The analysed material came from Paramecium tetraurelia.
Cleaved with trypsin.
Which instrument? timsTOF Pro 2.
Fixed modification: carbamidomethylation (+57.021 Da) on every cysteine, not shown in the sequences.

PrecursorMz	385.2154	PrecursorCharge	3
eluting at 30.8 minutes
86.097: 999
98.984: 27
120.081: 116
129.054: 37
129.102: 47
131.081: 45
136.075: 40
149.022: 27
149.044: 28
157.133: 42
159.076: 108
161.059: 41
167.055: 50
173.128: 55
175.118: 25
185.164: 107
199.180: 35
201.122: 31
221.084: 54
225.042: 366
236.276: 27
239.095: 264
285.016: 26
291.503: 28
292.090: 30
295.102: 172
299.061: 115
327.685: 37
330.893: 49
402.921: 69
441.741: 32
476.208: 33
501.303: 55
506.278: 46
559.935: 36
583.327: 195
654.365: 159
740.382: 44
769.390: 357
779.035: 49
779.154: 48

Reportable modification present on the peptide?
No, none to report.

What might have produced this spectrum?
ISALDAGHLTR
Certainty: high

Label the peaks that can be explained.
175.118  y1 +R
583.327  y5
654.365  y6 +A
327.685  y6(2+)
769.390  y7 +D
441.741  y8(2+) +L
201.122  b2 +IS
173.128  a2
131.081  SA-CO internal
159.076  SA internal
86.097  Imm-L/I

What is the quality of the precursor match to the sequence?
m/z (calc) = 385.2157; error = -0.6 ppm.